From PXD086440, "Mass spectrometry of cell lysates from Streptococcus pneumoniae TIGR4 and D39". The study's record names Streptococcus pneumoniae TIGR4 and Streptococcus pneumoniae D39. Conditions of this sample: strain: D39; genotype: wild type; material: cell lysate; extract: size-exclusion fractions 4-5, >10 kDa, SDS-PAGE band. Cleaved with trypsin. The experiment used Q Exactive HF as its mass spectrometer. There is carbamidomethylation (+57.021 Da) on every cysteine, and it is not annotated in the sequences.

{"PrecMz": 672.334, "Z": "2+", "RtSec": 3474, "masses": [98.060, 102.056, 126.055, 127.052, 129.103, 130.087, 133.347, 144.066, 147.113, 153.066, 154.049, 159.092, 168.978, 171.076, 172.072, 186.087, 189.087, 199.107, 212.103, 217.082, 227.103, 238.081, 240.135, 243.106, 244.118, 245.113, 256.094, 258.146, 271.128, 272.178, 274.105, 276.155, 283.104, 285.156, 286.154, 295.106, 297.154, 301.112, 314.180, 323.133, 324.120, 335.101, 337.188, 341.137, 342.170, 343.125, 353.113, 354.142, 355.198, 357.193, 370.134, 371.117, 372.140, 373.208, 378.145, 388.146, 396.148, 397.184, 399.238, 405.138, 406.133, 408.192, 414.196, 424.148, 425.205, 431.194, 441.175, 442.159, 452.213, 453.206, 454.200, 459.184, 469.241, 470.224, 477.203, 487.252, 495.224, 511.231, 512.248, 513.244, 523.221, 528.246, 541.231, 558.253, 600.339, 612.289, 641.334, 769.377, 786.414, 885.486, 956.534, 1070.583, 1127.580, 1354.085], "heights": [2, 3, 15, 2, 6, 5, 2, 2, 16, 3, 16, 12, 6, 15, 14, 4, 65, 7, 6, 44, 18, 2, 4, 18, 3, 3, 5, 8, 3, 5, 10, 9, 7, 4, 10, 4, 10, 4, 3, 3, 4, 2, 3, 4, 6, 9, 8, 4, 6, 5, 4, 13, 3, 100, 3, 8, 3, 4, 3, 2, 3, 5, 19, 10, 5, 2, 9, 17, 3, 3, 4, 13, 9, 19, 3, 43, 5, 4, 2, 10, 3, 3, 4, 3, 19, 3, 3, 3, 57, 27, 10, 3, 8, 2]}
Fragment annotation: {"147.113": "y1 +K", "276.155": "y2 +E", "373.208": "y3 +P", "487.252": "y4 +N", "600.339": "y5 +L", "786.414": "y6 +W", "885.486": "y7 +V", "1127.580": "y10 +GNA", "217.082": "b2 +SE", "274.105": "b3 +G", "388.146": "b4 +N", "459.184": "b5 +A", "558.253": "b6 +V", "129.103": "y1-H2O", "130.087": "y1-NH3", "258.146": "y2-H2O", "355.198": "y3-H2O", "469.241": "y4-H2O", "470.224": "y4-NH3", "256.094": "b3-H2O", "370.134": "b4-H2O", "371.117": "b4-NH3", "441.175": "b5-H2O", "442.159": "b5-NH3", "541.231": "b6-NH3", "189.087": "a2", "172.072": "GN internal", "186.087": "NA internal", "199.107": "PE-CO internal", "212.103": "NP internal", "227.103": "PE internal", "283.104": "EGN-H2O internal", "285.156": "NAV internal", "286.154": "VW internal", "301.112": "EGN internal", "357.193": "AVW internal", "399.238": "VWL internal", "102.056": "E immonium", "159.092": "W immonium"}
Proposed peptide: SEGNAVWLNPEK - high
PTMs: none
Calculated mass: 1342.6517 Da
Bond coverage: 10 of 11
Species: Streptococcus pneumoniae